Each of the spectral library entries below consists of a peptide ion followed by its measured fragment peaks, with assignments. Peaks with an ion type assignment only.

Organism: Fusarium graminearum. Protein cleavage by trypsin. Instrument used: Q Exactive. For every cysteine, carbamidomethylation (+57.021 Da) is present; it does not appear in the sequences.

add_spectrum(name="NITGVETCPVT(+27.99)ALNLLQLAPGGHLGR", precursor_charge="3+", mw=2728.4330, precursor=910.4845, mz_values=[200.140, 211.108, 228.135, 232.141, 242.150, 258.145, 262.086, 282.145, 300.156, 311.171, 312.154, 329.183, 345.224, 347.193, 357.160, 368.192, 382.712, 386.203, 387.189, 397.211, 457.277, 482.287, 485.274, 596.327, 614.312, 624.333, 676.360, 693.381, 764.418, 857.383, 875.385, 877.504, 928.036, 928.534, 988.530, 1005.563, 1008.046, 1118.646, 1231.730, 1251.680, 1271.617, 1345.767, 1458.873, 1529.876, 1641.937, 1658.925, 1855.059], intensity_values=[51, 3, 26, 5, 4, 4, 3, 4, 5, 3, 3, 7, 3, 8, 4, 8, 4, 6, 7, 3, 4, 5, 7, 6, 3, 7, 4, 100, 48, 3, 3, 30, 5, 7, 5, 34, 4, 23, 9, 4, 7, 17, 7, 6, 3, 6, 16], annotation=["a2", "b2-NH3", "b2", "y2", "LQ internal", "TGV internal", "TC internal", "VT(+27.99)A-H2O internal", "VT(+27.99)A internal", "b3-H2O", "b3-NH3", "b3", "y3", "y7++", "CPV internal", "b4-H2O", "y8++", "b4", "TGVE internal", "PVT(+27.99)A internal", "a5", "y4", "b5", "y6", "b6", "PVT(+27.99)ALN internal", "y7-NH3", "y7", "y8", "b8-H2O", "b8", "y9", "y18++", "y18++ iso1", "y10-NH3", "y10", "y19++", "y11", "y12", "y24++", "b12", "y13", "y14", "y15", "y16-NH3", "y16", "y18"])
P(correct): 90%